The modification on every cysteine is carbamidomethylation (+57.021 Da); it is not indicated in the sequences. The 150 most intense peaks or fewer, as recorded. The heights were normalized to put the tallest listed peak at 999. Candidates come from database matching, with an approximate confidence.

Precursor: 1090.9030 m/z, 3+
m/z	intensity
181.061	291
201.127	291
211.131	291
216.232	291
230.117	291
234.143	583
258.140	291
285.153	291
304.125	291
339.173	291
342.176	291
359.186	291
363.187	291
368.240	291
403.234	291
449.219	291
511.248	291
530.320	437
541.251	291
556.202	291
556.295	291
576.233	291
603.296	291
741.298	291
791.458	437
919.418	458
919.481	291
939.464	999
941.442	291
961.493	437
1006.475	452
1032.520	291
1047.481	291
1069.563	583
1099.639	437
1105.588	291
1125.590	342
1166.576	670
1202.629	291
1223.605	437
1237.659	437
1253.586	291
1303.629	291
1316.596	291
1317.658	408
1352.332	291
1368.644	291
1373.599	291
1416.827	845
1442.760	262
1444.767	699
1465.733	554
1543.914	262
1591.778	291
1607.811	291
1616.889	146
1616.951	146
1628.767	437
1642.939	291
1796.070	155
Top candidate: SLIPSYIRDSAAAVVVYDIANLNSFQQTSK
Assignment confidence: 60%
Measured neutral mass: 3269.687 Da
Fragment assignments: b2 at 201.127; y2 at 234.143; internal-NLN at 342.176; y8 at 939.464; y10 at 1166.576; b14 at 1444.767; y13 at 1465.733; y14 at 1628.767; b16 at 1642.939

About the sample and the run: Sample from Cyprinus carpio. Recorded for this sample: material: skin mucus; treatment: Ichthyophthirius multifiliis exposure by cohabitation; time: 9 days post-exposure; group: exposed 9 days. Digest: trypsin. Acquisition was done on TripleTOF 5600.